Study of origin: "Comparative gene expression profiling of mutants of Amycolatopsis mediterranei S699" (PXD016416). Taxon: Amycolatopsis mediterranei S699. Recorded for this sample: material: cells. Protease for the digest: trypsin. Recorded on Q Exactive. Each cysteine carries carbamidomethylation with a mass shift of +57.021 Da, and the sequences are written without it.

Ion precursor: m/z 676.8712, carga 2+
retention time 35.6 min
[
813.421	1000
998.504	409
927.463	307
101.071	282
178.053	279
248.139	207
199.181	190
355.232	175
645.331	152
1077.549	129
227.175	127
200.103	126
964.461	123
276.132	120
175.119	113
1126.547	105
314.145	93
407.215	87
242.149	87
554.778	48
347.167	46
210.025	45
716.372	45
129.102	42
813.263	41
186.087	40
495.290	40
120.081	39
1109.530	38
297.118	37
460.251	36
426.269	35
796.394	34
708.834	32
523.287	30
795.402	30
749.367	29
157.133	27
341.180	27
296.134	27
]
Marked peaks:
y1+ +R	175.119
y3+ +GD	347.167
y4+ +L	460.251
y6+ +GQ	645.331
y7+ +A	716.372
y8+ +P	813.421
y8++	407.215
y9+ +N	927.463
y10+ +A	998.504
b2+ +LL	227.175
b3+ +Q	355.232
b4+ +A	426.269
y8-H2O+	795.402
y8-NH3+	796.394
y11-NH3+	1109.530
y11-H2O++	554.778
b5-NH3+	523.287
a2+	199.181
internal AN	186.087
internal QA	200.103
internal LQ	242.149
internal QAN	314.145
immonium Q	101.071
Peptide candidates:
  LLQANPAGQLGDR (0.99)
Formula: C57H97N19O19 | Cleavages seen: 9 of 12 | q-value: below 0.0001 | Protein: ABC3 transporter permease C-terminal domain-containing protein (RAM_47535, A0A9R0P8Y1) | Protein positions: 124-136 | Organism: Amycolatopsis mediterranei | Neutral mass: 1351.728 Da | Order taken from the database: G8-Q9, G11-D12